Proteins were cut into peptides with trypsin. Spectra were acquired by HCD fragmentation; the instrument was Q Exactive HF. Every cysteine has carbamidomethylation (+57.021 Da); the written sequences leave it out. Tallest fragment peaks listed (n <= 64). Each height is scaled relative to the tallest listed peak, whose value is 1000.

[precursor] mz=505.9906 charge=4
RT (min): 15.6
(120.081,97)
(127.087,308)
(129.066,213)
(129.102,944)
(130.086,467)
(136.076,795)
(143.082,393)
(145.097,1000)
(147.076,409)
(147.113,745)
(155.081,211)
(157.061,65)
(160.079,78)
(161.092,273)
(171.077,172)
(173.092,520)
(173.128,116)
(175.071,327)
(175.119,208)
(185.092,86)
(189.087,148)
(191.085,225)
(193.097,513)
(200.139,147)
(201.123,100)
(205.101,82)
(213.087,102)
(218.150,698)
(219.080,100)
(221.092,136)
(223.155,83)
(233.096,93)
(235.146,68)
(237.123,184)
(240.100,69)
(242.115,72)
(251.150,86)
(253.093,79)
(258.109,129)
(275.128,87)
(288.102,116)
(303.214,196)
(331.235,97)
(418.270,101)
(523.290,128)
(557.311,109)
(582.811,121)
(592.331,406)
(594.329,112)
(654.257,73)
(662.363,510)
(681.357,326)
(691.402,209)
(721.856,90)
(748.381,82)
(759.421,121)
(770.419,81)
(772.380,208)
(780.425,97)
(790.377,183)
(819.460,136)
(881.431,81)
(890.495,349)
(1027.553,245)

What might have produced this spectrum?
1. ATSSMTYDHHAQVSSSIAK [almost certain]

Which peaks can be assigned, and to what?
  145.097 a2
  129.102 y1-H2O
  136.076 imm(Y)
  147.113 y1
  218.150 y2
  173.092 b2
  130.086 y1-NH3
  147.076 internal SS-CO
  592.331 y6
  890.495 y9
  175.071 internal SS
  161.092 internal TS-CO
  1027.553 y10
  191.085 internal SM-CO
  155.081 b2-H2O
  691.402 y7
  772.380 y14++
  171.077 internal TS-H2O
  189.087 internal TS
  200.139 y2-H2O
  819.460 y8
  582.811 y11++
  418.270 y4
  201.123 y2-NH3
  219.080 internal SM
  331.235 y3
  233.096 internal MT
  721.856 y13++
  275.128 internal HH
  205.101 internal MT-CO
  253.093 internal DH
  242.115 b3-H2O
  157.061 internal SS-H2O
Likely co-fragmented peptide: ETVSAYAAAK [z=2] - y5 523.290, y6 594.329, y7 681.357, y8 780.425